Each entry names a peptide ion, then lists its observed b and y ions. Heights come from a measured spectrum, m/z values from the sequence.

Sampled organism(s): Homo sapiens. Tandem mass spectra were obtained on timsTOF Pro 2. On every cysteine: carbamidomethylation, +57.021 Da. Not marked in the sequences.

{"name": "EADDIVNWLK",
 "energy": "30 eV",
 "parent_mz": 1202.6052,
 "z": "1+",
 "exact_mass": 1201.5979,
 "peak_list": {"560.319": [587, "y4"], "659.388": [938, "y5"], "757.336": [999, "b7"], "887.499": [981, "y7"], "1056.500": [394, "b9"]}}

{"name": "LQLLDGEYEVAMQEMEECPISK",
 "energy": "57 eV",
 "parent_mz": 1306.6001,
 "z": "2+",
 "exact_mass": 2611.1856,
 "peak_list": {"355.234": [758, "b3"], "444.282": [455, "y4"], "583.345": [613, "b5"], "604.312": [69, "y5"], "640.366": [992, "b6"], "733.355": [386, "y6"], "769.409": [999, "b7"], "862.398": [531, "y7"], "932.472": [193, "b8"], "993.438": [758, "y8"], "1061.515": [523, "b9"], "1122.481": [675, "y9"], "1160.583": [641, "b10"], "1250.539": [696, "y10"], "1381.580": [386, "y11"], "1452.617": [558, "y12"], "1490.720": [531, "b13"], "1619.762": [145, "b14"]}}

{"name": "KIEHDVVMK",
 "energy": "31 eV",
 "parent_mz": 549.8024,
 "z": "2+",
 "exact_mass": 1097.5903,
 "peak_list": {"278.153": [296, "y2"], "377.222": [156, "y3"], "476.290": [410, "y4"], "623.315": [198, "b5"], "722.383": [142, "b6"], "728.376": [999, "y6"], "821.452": [315, "b7"], "857.419": [179, "y7"], "952.492": [290, "b8"], "970.503": [209, "y8"]}}